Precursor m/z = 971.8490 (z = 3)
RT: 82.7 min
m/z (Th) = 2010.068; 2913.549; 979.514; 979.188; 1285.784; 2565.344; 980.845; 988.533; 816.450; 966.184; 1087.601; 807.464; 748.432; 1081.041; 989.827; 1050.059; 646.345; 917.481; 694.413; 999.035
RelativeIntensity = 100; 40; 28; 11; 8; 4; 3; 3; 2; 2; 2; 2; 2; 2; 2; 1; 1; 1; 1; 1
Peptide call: VGDVPLIGAGIYC[Carbamidomethyl]GLNGAVVATGLGEEIAK (low)
Measured neutral mass: 2912.525 Da
Annotated peaks: precursor = 2913.549; b27-H2O = 2565.344; y10 = 988.533; y8 = 816.450; precursor-NH3 3+ = 966.184; y11 = 1087.601; y6 = 646.345; y9 = 917.481; b7 = 694.413

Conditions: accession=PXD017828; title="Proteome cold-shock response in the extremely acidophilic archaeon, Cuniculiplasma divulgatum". The analysed material came from Cuniculiplasma divulgatum. For digestion, trypsin was used.